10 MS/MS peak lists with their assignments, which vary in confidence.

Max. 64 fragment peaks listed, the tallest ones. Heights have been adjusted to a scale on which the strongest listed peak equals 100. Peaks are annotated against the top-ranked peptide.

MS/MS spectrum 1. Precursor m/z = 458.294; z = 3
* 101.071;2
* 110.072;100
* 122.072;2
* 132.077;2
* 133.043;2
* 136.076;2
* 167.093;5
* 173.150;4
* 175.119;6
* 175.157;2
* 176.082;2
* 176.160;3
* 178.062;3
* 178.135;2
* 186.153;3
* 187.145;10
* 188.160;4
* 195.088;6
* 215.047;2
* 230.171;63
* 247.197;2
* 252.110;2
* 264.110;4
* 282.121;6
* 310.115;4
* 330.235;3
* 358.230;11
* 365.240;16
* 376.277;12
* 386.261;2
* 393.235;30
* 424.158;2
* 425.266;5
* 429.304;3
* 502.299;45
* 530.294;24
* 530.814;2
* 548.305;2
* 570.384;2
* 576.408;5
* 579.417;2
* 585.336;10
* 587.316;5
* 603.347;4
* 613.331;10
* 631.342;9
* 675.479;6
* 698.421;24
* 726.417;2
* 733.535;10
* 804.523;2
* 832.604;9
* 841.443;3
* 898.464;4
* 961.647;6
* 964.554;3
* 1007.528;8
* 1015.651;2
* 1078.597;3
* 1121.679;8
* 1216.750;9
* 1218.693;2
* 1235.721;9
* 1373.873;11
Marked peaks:
- 101.071: immonium Q
- 175.119: y1
- 230.171: intact tag
- 330.235: a1
- 358.230: b1
- 429.304: a2
- 570.384: b3
- 1015.651: y7
Proposed peptide: (+229.16)-QVLAAK(+229.16)ER
ID confidence: 45%

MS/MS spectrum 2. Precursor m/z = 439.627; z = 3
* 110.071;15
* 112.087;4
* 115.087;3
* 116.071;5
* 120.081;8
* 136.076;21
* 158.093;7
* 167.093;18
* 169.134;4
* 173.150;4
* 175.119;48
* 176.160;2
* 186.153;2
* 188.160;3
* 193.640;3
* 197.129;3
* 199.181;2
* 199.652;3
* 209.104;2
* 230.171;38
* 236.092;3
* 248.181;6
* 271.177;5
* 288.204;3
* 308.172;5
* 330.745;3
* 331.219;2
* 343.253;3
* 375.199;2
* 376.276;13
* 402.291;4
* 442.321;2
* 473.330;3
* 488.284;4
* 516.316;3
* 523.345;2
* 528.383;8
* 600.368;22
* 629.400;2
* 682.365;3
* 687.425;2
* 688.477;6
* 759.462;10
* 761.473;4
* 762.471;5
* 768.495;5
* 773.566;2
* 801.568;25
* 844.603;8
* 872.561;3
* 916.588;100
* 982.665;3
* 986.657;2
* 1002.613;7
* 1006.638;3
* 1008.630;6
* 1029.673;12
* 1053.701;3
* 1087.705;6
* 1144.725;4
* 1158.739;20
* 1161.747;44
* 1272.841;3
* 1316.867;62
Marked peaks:
- 112.087: immonium R-NH3
- 158.093: y1-NH3
- 175.119: y1
- 230.171: intact tag
- 271.177: y2-NH3
- 288.204: y2
- 331.219: b1
- 516.316: y4
- 629.400: y5
- 688.477: b2
- 773.566: a3
- 801.568: b3
- 916.588: b4
- 986.657: y6
- 1029.673: b5
- 1316.867: parent
Proposed peptide: (+229.16)-TK(+229.16)IDIIR
ID confidence: 90%
Close rivals: (+229.16)-TK(+229.16)IEVIR - 10%

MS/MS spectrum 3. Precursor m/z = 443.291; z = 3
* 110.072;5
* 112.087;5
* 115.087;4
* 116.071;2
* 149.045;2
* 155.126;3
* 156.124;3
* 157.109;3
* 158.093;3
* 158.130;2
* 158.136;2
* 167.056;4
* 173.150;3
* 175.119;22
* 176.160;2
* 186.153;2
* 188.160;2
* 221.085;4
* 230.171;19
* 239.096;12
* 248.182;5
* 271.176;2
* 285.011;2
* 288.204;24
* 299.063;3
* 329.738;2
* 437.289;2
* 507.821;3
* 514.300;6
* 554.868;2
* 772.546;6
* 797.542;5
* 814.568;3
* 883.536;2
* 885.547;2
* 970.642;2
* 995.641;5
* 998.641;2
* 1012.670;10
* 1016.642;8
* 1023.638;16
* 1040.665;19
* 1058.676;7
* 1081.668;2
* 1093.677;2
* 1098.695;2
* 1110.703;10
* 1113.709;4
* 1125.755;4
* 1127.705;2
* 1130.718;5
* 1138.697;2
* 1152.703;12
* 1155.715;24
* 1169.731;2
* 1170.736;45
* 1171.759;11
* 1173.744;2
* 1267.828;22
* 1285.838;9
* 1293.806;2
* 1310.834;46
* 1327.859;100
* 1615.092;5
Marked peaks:
- 112.087: immonium R-NH3
- 157.109: y1-H2O
- 158.093: y1-NH3
- 175.119: y1
- 230.171: intact tag
- 271.176: y2-NH3
- 288.204: y2
- 329.738: b2²⁺
- 437.289: parent-H2O³⁺
- 514.300: y4
- 797.542: b3-NH3
- 814.568: b3
- 1012.670: a5
- 1023.638: b5-NH3
- 1040.665: b5
- 1327.859: parent
Proposed peptide: (+229.16)-AK(+229.16)RPELR
ID confidence: 90%

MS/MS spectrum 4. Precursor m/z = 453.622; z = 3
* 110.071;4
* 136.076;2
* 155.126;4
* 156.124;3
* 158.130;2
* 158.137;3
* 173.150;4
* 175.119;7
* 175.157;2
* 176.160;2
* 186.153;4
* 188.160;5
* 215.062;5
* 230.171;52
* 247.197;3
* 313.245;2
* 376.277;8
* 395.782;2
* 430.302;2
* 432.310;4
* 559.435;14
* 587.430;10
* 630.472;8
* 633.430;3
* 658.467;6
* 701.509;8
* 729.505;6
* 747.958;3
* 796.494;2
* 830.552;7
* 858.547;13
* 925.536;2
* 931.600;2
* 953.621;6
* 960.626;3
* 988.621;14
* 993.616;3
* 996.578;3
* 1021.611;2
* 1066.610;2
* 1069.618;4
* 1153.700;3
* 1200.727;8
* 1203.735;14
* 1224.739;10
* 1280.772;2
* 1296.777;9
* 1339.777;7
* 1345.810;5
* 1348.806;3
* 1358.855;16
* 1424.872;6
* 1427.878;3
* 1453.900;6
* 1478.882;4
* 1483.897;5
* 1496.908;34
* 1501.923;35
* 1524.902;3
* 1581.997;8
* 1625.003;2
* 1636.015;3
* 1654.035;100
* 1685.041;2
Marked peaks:
- 175.119: y1
- 230.171: intact tag
- 931.600: b5
- 960.626: a6
- 988.621: b6
- 1358.855: parent
Proposed peptide: (+229.16)-LK(+229.16)SGSGPVR
ID confidence: 90%

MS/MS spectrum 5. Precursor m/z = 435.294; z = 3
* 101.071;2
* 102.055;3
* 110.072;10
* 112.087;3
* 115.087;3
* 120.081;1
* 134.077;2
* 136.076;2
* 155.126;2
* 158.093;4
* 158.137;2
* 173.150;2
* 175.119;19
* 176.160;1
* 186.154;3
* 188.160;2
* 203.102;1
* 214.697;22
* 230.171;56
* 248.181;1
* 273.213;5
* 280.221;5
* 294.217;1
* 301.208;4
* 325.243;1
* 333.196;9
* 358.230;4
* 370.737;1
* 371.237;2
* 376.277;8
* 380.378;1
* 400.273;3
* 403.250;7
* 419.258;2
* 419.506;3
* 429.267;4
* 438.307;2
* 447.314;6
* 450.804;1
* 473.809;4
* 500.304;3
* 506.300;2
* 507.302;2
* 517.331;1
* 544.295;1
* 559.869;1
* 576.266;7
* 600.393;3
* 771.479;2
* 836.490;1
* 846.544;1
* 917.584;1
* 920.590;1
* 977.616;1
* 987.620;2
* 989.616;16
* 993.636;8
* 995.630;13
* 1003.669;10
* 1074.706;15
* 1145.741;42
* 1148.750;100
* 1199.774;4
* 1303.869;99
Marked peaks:
- 230.171: intact tag
- 273.213: a1
- 301.208: b1
- 358.230: b2
- 376.277: y1
- 429.267: b3
- 438.307: y4²⁺
- 447.314: y2
- 500.304: b4
- 1003.669: y6
- 1303.869: parent
Proposed peptide: (+229.16)-AGAAK(+229.16)AK(+229.16)
ID confidence: 90%

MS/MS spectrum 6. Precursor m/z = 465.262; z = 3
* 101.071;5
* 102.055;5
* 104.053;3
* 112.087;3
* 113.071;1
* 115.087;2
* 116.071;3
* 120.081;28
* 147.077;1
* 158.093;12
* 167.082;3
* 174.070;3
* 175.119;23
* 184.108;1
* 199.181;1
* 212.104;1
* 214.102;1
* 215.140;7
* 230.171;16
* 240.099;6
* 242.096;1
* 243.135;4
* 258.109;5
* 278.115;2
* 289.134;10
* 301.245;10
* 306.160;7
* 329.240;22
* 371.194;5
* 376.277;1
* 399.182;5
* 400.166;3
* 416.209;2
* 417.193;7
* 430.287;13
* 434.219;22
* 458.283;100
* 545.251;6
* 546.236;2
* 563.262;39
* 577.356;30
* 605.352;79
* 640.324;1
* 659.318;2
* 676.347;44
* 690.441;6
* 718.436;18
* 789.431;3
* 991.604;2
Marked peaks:
- 101.071: immonium Q
- 102.055: immonium E
- 104.053: immonium M
- 112.087: immonium R-NH3
- 120.081: immonium F
- 158.093: y1-NH3
- 175.119: y1
- 215.140: internal LE-CO
- 230.171: intact tag
- 240.099: internal EQ-H2O
- 243.135: internal LE
- 258.109: internal EQ
- 289.134: y2-NH3
- 301.245: a1
- 306.160: y2
- 329.240: b1
- 371.194: internal LEQ
- 416.209: y3-H2O
- 417.193: y3-NH3
- 430.287: a2
- 434.219: y3
- 458.283: b2
- 545.251: y4-H2O
- 546.236: y4-NH3
- 563.262: y4
- 577.356: a3
- 605.352: b3
- 659.318: y5-NH3
- 676.347: y5
- 690.441: a4
- 718.436: b4
- 789.431: y6
Proposed peptide: (+229.16)-VEFILEQMR
ID confidence: 99%

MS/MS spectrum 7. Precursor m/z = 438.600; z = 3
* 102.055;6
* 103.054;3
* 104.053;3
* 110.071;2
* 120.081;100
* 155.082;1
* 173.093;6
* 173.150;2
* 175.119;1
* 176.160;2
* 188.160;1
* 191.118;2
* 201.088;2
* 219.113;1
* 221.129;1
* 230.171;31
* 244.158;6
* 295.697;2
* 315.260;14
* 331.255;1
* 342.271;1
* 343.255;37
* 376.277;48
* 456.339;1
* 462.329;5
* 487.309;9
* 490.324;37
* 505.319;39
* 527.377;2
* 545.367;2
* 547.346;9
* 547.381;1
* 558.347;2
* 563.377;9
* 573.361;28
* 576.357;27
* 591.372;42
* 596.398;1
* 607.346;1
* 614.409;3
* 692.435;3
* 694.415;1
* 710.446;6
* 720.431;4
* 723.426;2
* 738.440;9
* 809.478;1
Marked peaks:
- 102.055: immonium E
- 120.081: immonium F
- 173.093: internal AE-CO
- 191.118: internal FA-CO
- 201.088: internal AE
- 219.113: internal FA
- 230.171: intact tag
- 244.158: y2-H2O²⁺
- 315.260: a1
- 343.255: b1
- 376.277: y1
- 462.329: a2
- 487.309: y2-H2O
- 490.324: b2
- 505.319: y2
- 558.347: y3-H2O
- 563.377: a3
- 573.361: b3-H2O
- 576.357: y3
- 591.372: b3
- 710.446: a4
- 720.431: b4-H2O
- 723.426: y4
- 738.440: b4
- 809.478: b5
Proposed peptide: (+229.16)-IFTFAEK(+229.16)
ID confidence: 99%

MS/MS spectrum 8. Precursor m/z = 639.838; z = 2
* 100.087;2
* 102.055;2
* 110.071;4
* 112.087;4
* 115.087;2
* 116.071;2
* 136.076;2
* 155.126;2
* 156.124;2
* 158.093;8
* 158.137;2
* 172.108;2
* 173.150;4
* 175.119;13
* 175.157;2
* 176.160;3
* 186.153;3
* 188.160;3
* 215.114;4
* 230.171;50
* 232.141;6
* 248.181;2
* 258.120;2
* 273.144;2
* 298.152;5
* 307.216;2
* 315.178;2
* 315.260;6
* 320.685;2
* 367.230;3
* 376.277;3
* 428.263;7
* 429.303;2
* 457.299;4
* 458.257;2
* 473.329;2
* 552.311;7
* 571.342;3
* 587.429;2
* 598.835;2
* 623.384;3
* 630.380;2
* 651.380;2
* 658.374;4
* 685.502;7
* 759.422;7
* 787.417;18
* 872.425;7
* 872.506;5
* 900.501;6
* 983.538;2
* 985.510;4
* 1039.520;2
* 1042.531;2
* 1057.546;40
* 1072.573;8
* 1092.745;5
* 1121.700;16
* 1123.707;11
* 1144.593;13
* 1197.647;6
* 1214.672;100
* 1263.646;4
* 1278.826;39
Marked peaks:
- 102.055: immonium E
- 112.087: immonium R-NH3
- 158.093: y1-NH3
- 175.119: y1
- 215.114: y2-NH3
- 230.171: intact tag
- 232.141: y2
- 315.178: y3-CH4SO
- 315.260: a1
- 428.263: y4-CH4SO
- 429.303: a2
- 457.299: b2
- 571.342: b3
- 630.380: a4
- 658.374: b4
- 759.422: a5
- 787.417: b5
- 872.425: y8-CH4SO
- 872.506: a6
- 900.501: b6
- 983.538: b7-CH4SO
Proposed peptide: (+229.16)-LNNSELM(+15.99)GR
ID confidence: 90%

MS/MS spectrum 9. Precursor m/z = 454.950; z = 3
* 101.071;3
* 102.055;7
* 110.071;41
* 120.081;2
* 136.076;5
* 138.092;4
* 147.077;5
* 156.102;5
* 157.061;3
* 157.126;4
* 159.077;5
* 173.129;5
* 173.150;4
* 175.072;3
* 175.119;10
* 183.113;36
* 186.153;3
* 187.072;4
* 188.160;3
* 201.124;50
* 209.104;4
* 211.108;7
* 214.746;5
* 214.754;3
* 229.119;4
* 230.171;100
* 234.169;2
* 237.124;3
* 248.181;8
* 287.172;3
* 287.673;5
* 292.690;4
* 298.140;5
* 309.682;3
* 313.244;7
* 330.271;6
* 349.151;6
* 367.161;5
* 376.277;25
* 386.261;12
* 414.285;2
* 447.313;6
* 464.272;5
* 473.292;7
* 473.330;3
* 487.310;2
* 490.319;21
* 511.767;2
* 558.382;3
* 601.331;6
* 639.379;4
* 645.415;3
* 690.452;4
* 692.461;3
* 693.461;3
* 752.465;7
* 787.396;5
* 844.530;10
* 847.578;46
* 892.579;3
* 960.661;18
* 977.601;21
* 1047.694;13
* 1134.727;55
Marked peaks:
- 101.071: immonium Q
- 230.171: intact tag
- 376.277: y1
- 386.261: b2
- 447.313: y2
- 473.292: b3
Proposed peptide: (+229.16)-VGSLQTTAK(+229.16)
ID confidence: 90%

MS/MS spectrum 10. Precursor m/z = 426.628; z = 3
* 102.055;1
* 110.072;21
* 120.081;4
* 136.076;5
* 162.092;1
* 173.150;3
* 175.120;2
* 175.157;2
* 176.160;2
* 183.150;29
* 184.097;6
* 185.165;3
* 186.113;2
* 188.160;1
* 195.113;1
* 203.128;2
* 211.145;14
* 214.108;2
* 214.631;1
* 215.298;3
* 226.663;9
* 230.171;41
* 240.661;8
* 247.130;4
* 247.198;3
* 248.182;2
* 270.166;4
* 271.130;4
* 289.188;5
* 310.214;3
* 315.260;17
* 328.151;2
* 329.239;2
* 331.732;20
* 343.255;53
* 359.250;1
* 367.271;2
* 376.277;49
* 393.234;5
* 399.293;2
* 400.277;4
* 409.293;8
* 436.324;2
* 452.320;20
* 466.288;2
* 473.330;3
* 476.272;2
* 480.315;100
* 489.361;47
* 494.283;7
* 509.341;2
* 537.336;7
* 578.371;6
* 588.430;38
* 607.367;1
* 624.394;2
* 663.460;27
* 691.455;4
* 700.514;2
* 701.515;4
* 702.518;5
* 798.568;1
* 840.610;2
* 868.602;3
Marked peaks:
- 110.072: immonium H
- 183.150: internal PL-CO
- 211.145: internal PL
- 230.171: intact tag
- 240.661: b2²⁺
- 289.188: b3²⁺
- 310.214: internal PLV
- 315.260: a1
- 343.255: b1
- 359.250: y1-NH3
- 376.277: y1
- 452.320: a2
- 480.315: b2
- 489.361: y2
- 588.430: y3
- 701.515: y4
- 798.568: y5
Proposed peptide: (+229.16)-LHPLVIK(+229.16)
ID confidence: 98%

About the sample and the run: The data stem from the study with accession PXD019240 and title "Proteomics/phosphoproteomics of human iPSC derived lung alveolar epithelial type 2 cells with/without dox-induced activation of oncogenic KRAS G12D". The sample was sourced from Homo sapiens. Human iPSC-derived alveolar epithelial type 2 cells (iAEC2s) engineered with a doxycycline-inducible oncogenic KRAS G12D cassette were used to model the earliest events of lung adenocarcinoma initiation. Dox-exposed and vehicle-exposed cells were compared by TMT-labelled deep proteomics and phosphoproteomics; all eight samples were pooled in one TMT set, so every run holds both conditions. enzyme=trypsin. The instrument in this experiment was Q Exactive HF-X. Peaks come from MaxQuant's processed lists, in which most multiply charged fragments are given as 1+.